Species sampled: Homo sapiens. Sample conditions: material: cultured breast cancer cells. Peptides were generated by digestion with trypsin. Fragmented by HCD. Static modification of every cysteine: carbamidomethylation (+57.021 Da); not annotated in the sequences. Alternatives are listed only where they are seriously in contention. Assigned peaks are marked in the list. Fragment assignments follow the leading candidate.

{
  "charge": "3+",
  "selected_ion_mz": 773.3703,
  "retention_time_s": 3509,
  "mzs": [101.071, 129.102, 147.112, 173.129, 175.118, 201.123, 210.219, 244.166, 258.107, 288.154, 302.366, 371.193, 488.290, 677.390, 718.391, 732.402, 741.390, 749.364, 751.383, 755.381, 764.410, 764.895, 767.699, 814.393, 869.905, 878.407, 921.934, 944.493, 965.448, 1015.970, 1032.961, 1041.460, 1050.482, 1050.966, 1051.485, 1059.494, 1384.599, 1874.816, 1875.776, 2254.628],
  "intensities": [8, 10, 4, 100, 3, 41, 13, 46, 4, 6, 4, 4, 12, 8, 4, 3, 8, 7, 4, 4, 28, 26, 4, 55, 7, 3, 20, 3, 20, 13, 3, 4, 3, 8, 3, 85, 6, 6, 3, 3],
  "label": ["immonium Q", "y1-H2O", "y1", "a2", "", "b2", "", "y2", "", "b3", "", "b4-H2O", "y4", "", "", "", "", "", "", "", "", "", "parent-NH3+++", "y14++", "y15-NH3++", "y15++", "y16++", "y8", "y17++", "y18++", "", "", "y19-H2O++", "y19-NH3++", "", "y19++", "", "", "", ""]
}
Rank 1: TVSTSSQPEENVDRANDMLPK (confidence 0.99)
PTMs: none
Calculated mass: 2317.0856 Da
Intensity explained: 76%
Protein: Tyrosine-protein kinase ABL2 (ABL2, P42684)
Observed mass: 2317.089 Da
Order taken from the database: T1-V2, P8-D13, R14-D17, M18-L19